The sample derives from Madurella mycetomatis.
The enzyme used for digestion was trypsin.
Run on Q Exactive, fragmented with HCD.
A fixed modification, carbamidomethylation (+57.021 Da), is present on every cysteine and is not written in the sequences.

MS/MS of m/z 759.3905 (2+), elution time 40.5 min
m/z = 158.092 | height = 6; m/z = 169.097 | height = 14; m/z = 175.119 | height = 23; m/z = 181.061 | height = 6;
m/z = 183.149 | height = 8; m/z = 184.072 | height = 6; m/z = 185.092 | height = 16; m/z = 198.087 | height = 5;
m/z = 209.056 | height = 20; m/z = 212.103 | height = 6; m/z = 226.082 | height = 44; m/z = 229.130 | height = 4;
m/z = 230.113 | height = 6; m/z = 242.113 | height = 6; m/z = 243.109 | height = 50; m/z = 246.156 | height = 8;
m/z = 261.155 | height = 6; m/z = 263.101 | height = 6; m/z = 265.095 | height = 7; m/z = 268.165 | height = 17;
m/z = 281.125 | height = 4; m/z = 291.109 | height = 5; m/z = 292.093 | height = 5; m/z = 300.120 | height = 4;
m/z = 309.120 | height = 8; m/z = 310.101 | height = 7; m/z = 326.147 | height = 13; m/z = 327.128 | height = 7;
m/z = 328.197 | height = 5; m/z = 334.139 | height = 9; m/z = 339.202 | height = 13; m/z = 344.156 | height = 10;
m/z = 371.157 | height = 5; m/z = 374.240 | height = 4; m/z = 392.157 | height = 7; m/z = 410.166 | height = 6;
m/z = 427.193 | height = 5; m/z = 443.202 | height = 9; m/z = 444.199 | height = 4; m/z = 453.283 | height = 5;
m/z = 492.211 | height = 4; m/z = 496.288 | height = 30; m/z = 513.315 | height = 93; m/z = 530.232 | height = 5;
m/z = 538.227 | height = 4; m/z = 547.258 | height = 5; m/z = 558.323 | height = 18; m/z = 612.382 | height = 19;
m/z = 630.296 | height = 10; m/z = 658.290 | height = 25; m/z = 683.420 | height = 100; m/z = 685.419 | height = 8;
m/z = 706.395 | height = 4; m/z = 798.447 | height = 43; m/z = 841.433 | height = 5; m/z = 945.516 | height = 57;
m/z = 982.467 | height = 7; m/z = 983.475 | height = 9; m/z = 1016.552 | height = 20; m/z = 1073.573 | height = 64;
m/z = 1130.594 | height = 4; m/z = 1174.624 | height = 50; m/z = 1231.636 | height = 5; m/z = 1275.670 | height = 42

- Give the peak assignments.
  y7 (683.420) | y5 (513.315) | y11 (1073.573) | y9 (945.516) | y12 (1174.624) | b2 (243.109) | b2-NH3 (226.082) | y8 (798.447) | y13 (1275.670) | y5-NH3 (496.288) | y1 (175.119) | y10 (1016.552) | y6 (612.382) | int AVP (268.165) | int PA (169.097) | b3-H2O (326.147) | int AVPA (339.202) | b3 (344.156) | int AFD (334.139) | y2 (246.156) | b3-NH3 (327.128) | int QT (230.113) | int QT-H2O (212.103) | y1-NH3 (158.092) | int FD (263.101) | b4-H2O (427.193) | y3-NH3 (328.197) | y2-NH3 (229.130)

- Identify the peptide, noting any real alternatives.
  NQTTGAFDAVPAVAR
Match probability: 99%

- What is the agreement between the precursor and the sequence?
  The expected m/z is 759.3890, making the error +2.0 ppm.

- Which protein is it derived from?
  Aconitate hydratase, mitochondrial (MMYC01_203991, A0A175W3J0), residues 640 to 654.